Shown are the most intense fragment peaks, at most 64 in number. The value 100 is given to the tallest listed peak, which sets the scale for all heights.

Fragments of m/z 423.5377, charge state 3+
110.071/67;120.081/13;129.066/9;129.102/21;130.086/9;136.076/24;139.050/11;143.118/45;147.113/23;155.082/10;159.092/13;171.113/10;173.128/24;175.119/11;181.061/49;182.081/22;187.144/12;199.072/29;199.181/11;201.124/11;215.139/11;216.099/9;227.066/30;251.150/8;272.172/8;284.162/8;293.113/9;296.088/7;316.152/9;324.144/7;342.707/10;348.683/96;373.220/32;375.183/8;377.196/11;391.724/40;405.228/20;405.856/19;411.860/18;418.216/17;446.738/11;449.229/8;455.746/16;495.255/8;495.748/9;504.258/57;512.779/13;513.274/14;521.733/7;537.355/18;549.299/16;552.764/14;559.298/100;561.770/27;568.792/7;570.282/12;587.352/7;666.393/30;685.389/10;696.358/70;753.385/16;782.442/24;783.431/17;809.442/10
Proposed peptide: EDNTIHWTRP
Match confidence: 0.99
Mods: none; Chemical formula: C55H81N17O18; Calculated mass: 1267.5945 Da; Precursor mass error: -2.6 ppm; Explained intensity: 47%; From protein: Alpha-2-macroglobulin (A2M, Q7SIH1); Position in protein: 1214-1223; Taxon: Bos taurus; Observed mass: 1267.591 Da; Cleavage: one end was not made by the enzyme; Order not shown by the fragments: D2-N3, R9-P10
Peak identities:
110.071/67 <immonium H>;120.081/13 <?>;129.066/9 <?>;129.102/21 <?>;130.086/9 <?>;136.076/24 <?>;139.050/11 <?>;143.118/45 <?>;147.113/23 <?>;155.082/10 <?>;159.092/13 <immonium W>;171.113/10 <?>;173.128/24 <?>;175.119/11 <?>;181.061/49 <?>;182.081/22 <?>;187.144/12 <internal TI-28>;199.072/29 <?>;199.181/11 <?>;201.124/11 <?>;215.139/11 <internal TI>;216.099/9 <internal NT>;227.066/30 <b2-18>;251.150/8 <internal IH>;272.172/8 <y2>;284.162/8 <?>;293.113/9 <?>;296.088/7 <?>;316.152/9 <?>;324.144/7 <internal HW>;342.707/10 <?>;348.683/96 <y5^2>;373.220/32 <y3>;375.183/8 <?>;377.196/11 <?>;391.724/40 <?>;405.228/20 <y6^2>;405.856/19 <?>;411.860/18 <?>;418.216/17 <?>;446.738/11 <y7-18^2>;449.229/8 <?>;455.746/16 <y7^2>;495.255/8 <?>;495.748/9 <?>;504.258/57 <y8-17^2>;512.779/13 <?>;513.274/14 <?>;521.733/7 <?>;537.355/18 <?>;549.299/16 <?>;552.764/14 <?>;559.298/100 <y4>;561.770/27 <y9-17^2>;568.792/7 <?>;570.282/12 <y9^2>;587.352/7 <?>;666.393/30 <?>;685.389/10 <?>;696.358/70 <y5>;753.385/16 <?>;782.442/24 <?>;783.431/17 <?>;809.442/10 <y6>

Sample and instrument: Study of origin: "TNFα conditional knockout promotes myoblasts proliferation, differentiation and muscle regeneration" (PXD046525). The sample material stems from Mus musculus. The sample was digested using trypsin. Tandem mass spectra were obtained on Orbitrap Exploris 480 by means of HCD fragmentation.